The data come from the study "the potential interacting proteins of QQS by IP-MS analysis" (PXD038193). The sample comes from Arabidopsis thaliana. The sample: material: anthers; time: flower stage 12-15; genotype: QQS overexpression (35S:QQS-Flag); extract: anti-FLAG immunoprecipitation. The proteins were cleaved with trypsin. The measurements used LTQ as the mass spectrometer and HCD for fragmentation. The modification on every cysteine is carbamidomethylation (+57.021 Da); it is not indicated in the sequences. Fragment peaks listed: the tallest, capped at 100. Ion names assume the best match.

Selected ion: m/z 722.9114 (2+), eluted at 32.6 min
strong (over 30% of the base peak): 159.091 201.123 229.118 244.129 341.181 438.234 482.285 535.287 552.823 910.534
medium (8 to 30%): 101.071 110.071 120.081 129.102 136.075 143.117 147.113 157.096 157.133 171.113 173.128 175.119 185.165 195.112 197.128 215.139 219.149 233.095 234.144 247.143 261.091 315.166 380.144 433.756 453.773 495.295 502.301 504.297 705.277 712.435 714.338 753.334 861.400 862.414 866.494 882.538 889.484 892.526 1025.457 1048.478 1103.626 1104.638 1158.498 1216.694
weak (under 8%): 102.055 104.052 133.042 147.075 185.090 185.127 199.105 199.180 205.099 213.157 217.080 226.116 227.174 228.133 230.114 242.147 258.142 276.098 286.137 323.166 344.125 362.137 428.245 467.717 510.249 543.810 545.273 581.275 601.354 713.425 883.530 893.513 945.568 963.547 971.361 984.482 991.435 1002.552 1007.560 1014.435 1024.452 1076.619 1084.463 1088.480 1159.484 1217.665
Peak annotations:
- 147.075: y1 +Q
- 244.129: y2 +P
- 341.181: y3 +P
- 438.234: y4 +P
- 535.287: y5 +P
- 889.484: y8 +RPT
- 1103.626: y10 +TL
- 1216.694: y11 +I
- 229.118: b2 +VE
- 712.435: b6
- 910.534: b8 +PT
- 504.297: b9^2 +P
- 1104.638: b10 +P
- 552.823: b10^2
- 601.354: b11^2 +P
- 226.116: y2-H2O
- 892.526: b8-H2O
- 893.513: b8-NH3
- 495.295: b9-H2O^2
- 201.123: a2
- 882.538: a8
- 101.071: Q immonium
- 102.055: E immonium
Putative peptide: VEITLRPTPPPPQ (confidence 0.99)
PTMs: none | Error: -0.2 ppm | Matched intensity: 42% | Bond coverage: 9 of 12 | Observed mass: 1443.808 Da | Termini: one end was not made by the enzyme